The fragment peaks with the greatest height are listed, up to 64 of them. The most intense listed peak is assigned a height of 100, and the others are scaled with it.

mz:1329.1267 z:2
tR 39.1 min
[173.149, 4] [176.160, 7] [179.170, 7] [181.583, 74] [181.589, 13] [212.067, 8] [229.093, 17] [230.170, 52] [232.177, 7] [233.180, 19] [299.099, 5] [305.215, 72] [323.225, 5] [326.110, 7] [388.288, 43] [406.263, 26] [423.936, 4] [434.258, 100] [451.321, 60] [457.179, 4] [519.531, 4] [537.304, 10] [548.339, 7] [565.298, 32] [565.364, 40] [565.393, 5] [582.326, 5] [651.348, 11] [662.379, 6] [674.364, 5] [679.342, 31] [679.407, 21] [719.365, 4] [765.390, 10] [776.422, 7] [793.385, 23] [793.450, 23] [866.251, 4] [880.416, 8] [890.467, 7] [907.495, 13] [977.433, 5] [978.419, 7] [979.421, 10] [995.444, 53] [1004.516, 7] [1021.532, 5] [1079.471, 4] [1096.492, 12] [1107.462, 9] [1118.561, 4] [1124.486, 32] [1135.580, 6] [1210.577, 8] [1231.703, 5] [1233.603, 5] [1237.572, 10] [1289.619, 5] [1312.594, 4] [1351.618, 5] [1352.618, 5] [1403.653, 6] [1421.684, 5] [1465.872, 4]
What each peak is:
ion	m/z
y1 +K(tmtpro)	451.32
y2 +N	565.36
y3 +N	679.41
y4 +N	793.45
y5 +N	907.50
y6 +N	1021.53
y7 +N	1135.58
b1 +(tmtpro)-E	434.26
b2 +M	565.30
b3 +N	679.34
b4 +N	793.39
b5 +S	880.42
b6 +D	995.44
b7 +E	1124.49
b8 +L	1237.57
b9 +N	1351.62
y2-NH3	548.34
y3-NH3	662.38
y4-NH3	776.42
y5-NH3	890.47
y6-NH3	1004.52
y7-NH3	1118.56
y9-NH3	1289.62
y10-NH3	1403.65
b6-H2O	977.43
b6-NH3	978.42
b7-NH3	1107.46
a1	406.26
a2	537.30
a3	651.35
a4	765.39
a7	1096.49
int. NN	229.09
int. NNNN	457.18
intact tag	305.22
b9 M+1	1352.62
Rank 1: (tmtpro)-EMNNSDELNGNNNNNNNK(tmtpro)
Assignment confidence: confident, 99%
Close rivals: none
Precursor error: -0.2 ppm
Intensity explained: 68%
Measured neutral mass: 2656.239 Da

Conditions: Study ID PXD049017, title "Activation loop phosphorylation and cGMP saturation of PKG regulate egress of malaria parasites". The sample under study is from Plasmodium falciparum 3D7. Digestion: trypsin. The instrument in this experiment was Orbitrap Eclipse; ions were fragmented by HCD.